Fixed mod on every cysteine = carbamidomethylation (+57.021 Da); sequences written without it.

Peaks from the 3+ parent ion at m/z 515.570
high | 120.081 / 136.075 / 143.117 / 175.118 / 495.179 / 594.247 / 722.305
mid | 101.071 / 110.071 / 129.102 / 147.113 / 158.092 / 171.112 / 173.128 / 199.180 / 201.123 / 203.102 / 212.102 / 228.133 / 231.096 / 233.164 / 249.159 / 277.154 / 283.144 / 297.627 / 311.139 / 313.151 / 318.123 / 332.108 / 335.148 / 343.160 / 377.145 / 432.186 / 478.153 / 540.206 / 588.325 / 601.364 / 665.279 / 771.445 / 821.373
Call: YFNDIAVGAVCCR - 0.99
Formula: C66H101N19O20S2 | Monoisotopic mass: 1543.6912 Da | Bonds covered: 9 of 12
Annotated peaks:
imm F 120.081
imm Y 136.075
internal AV-CO 143.117
y1-NH3+ 158.092
internal AV 171.112
y1+ 175.118
internal AVG 228.133
a2+ 283.144
y4++ 297.627
b2+ 311.139
y2-NH3+ 318.123
y2+ 335.148
internal NDI 343.160
internal FND 377.145
y3-NH3+ 478.153
y3+ 495.179
b4+ 540.206
y4+ 594.247
y5+ 665.279
y6+ 722.305
y7+ 821.373

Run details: The sample comes from Homo sapiens. Recorded for this sample: run type: fraction series; strain: MHCC97H; material: cells; health: hepatocellular carcinoma; method: Q Exactive, data-dependent LC-MS/MS. Spectra were acquired by HCD fragmentation.